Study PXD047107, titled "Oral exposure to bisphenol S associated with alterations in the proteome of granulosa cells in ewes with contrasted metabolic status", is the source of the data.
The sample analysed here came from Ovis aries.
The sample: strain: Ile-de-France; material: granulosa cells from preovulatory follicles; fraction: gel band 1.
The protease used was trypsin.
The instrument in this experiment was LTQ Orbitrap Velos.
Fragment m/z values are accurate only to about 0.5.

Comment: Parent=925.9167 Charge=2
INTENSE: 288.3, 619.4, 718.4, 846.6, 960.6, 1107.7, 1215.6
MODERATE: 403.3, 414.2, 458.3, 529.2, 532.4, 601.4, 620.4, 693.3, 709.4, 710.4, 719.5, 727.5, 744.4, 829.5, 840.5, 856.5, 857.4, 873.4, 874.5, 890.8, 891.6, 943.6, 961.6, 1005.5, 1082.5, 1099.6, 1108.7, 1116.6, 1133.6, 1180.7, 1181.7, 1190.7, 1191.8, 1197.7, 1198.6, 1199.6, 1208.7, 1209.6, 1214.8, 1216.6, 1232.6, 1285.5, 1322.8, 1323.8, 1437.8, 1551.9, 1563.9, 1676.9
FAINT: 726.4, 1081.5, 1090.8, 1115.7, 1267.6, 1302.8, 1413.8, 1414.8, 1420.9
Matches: {"ANNNDNTFNQVSEDLR": "99%"}
Mods: none
Theoretical neutral mass: 1849.8191 Da
Share of listed intensity explained: 79%
Neutral mass: 1849.819 Da
Order not fixed by the main ion series: A1-N3
Annotation: 619.4 y5+, 960.6 y8+, 1107.7 y9+, 718.4 y6+, 1215.6 b11-NH3+, 846.6 y7+, 288.3 y2+, 1322.8 y11+, 1208.7 y10+, 1232.6 b11+, 961.6 y8+ iso1, 403.3 y3+, 874.5 b8-NH3+, 1108.7 y9+ iso1, 532.4 y4+, 1437.8 y12+, 529.2 b5+, 1214.8 b11-H2O+, 1209.6 y10+ iso1, 620.4 y5+ iso1, 1563.9 b14+, 1116.6 b10-NH3+, 891.6 b8+, 1676.9 b15+, 1216.6 b11-NH3+ iso1, 873.4 b8-H2O+, 1190.7 y10-H2O+, 1551.9 y13+, 943.6 y8-NH3+, 1191.8 y10-H2O+ iso1, 1005.5 b9+, 744.4 b7+, 1133.6 b10+, 1323.8 y11+ iso1, 601.4 y5-H2O+, 829.5 y7-NH3+, 414.2 b4+, 1115.7 b10-H2O+, 1090.8 y9-NH3+, 1302.8 b12-NH3+, 726.4 b7-H2O+